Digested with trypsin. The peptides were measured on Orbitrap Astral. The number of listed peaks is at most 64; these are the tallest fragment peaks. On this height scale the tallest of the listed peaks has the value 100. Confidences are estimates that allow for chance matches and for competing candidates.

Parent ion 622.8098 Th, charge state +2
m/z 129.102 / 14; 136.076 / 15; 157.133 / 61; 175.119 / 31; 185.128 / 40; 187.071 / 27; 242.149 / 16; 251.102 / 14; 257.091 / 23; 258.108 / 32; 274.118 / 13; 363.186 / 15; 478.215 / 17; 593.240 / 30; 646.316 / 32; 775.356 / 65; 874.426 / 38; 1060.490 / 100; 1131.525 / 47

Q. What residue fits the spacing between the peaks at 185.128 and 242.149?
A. Difference 57.021, in line with glycine (G) (residue mass 57.021).

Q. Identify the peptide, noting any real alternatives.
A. LAGEVENEVER (99%)

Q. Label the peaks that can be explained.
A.
157.133  a2
175.119  y1
185.128  b2
187.071  internal GE
242.149  b3
258.108  internal AGE
646.316  y5
775.356  y6
874.426  y7
1060.490  y9
1131.525  y10

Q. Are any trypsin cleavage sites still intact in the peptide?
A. Zero.

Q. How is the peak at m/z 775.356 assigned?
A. The m/z 775.356 peak is y6, meaning the last 6 residues (ENEVER), charge 1+.

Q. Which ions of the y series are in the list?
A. y1, y5, y6, y7, y9 and y10.

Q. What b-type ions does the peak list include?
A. b2 and b3.